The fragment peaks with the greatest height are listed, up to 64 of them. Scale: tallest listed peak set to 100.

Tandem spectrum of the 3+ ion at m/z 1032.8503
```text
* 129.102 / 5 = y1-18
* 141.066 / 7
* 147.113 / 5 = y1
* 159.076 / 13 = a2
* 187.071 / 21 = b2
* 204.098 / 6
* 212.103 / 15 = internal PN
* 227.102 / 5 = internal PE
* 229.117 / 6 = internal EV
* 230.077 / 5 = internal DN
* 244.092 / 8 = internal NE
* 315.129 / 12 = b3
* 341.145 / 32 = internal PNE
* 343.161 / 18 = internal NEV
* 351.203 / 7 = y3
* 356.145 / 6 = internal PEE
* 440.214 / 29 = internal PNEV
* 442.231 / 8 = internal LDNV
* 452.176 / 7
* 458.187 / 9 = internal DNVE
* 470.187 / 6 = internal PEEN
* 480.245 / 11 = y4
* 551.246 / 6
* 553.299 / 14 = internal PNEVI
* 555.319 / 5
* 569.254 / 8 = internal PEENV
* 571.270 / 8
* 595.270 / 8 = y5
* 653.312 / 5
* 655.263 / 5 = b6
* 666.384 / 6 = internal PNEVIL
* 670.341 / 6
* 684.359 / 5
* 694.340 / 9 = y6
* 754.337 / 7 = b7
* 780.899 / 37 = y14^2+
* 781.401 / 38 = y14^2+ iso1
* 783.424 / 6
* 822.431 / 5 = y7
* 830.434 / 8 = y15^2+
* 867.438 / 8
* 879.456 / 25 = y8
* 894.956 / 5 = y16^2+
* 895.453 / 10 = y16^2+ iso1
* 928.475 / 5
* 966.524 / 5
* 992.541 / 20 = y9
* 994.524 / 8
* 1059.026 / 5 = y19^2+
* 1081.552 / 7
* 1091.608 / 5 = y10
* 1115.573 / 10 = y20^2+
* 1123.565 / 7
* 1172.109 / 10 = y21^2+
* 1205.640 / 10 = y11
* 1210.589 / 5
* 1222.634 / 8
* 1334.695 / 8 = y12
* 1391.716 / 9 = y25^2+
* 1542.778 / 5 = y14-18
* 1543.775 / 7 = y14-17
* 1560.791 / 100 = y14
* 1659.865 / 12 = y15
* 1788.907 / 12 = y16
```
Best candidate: GEQPNEVILDNVEVPEENVLGKVDEGFK
Match confidence: confident
Alternatives: -
PTMs: none | Formula: C135H214N34O49 | Observed mass: 3095.529 Da

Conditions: Conditions of this sample: organism: Metallosphaera javensis and Candidatus Micrarchaeota ARM-1; material: whole cells; treatment: co-culture with symbiont ARM-1. The protease used was trypsin. Fragmentation was carried out by HCD, with Orbitrap Exploris 480 as the instrument.